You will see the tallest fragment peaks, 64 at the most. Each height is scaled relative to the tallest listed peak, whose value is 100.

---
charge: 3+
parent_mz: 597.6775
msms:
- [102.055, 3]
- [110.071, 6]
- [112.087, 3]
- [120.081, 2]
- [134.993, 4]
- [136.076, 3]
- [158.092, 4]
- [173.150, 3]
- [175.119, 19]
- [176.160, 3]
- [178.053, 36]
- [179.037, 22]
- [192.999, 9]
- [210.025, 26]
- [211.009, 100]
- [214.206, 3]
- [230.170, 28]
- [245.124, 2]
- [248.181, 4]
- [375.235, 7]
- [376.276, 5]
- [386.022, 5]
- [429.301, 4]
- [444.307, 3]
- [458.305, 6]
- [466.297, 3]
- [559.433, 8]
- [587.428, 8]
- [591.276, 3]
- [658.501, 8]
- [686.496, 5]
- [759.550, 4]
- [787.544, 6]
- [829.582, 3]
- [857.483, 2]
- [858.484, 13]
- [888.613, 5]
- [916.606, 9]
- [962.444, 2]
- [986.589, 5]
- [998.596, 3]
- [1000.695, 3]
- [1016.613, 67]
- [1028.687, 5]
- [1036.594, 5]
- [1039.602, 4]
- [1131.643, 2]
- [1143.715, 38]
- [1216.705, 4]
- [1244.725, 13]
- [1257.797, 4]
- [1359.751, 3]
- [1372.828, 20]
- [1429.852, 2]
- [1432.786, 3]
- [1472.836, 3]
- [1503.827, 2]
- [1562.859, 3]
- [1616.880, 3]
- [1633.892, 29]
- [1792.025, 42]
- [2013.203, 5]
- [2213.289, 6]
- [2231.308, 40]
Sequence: (+229.16)-C(+57.02)NSLEEIK(+229.16)ALR (90%)
Mass error: -1.1 ppm | Protein match: Spectrin alpha chain, non-erythrocytic 1 (SPTAN1, Q13813) | Species: Homo sapiens | Order not fixed by the main ion series: C1-S3, L4-E6, I7-K8
Ion assignments:
230.17,intact tag
175.12,y1
158.09,y1-NH3
102.06,imm E
1432.79,b8
112.09,imm R-NH3
591.28,b3
829.58,y5
962.44,b6
1503.83,b9

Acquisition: The specimen is from Homo sapiens. Sample details: material: esophageal biopsy; multiplexed: Barrett's esophagus, paired adjacent normal and non-Barrett's control biopsies. Proteins were cut into peptides with trypsin. Source instrument: Q Exactive HF-X. Fragment m/z values are singly charged equivalents where a charge could be assigned, and as recorded otherwise.